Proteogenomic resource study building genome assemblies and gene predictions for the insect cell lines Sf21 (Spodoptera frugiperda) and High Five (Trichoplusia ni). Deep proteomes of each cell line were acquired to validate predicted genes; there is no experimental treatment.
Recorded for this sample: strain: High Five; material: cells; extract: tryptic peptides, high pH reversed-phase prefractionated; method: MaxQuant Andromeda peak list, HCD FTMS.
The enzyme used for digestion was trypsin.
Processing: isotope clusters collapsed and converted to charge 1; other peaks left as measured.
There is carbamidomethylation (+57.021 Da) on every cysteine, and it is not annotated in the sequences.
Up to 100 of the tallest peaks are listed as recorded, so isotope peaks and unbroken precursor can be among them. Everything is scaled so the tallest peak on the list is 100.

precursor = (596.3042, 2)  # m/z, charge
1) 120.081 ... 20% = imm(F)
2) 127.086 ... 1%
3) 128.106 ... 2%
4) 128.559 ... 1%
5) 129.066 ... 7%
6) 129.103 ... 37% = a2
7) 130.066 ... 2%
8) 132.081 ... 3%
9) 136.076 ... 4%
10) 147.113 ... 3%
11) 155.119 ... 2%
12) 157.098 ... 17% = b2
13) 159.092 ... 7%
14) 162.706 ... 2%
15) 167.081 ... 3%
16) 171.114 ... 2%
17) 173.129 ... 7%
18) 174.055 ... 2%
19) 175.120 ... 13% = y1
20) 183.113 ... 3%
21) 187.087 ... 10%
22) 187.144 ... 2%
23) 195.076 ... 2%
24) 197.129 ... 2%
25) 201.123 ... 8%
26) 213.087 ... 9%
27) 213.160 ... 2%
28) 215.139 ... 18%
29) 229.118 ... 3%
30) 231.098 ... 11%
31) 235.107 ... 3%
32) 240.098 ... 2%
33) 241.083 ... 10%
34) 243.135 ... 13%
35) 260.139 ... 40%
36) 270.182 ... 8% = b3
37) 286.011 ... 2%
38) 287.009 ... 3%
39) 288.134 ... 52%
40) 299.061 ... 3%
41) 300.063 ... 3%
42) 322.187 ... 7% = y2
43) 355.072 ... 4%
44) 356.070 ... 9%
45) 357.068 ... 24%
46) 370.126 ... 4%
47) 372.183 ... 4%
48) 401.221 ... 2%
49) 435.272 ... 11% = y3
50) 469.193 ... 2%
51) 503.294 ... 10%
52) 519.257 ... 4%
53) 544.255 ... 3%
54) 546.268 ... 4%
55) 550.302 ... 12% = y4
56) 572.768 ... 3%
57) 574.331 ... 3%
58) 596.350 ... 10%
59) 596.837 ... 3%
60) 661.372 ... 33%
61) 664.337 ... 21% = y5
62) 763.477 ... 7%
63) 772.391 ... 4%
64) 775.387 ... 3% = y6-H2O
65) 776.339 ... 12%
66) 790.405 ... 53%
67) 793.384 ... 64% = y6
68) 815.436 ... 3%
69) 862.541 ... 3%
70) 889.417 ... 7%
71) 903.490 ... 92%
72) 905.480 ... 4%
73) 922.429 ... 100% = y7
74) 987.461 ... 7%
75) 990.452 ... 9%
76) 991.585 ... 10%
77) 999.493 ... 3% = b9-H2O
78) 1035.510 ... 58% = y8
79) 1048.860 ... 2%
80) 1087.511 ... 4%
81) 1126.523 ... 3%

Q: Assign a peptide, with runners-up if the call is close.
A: {"GVLEENDIFR": 0.99}

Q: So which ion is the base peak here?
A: mz=922.429; ion=y7; description=the last 7 residues (EENDIFR), charge 1+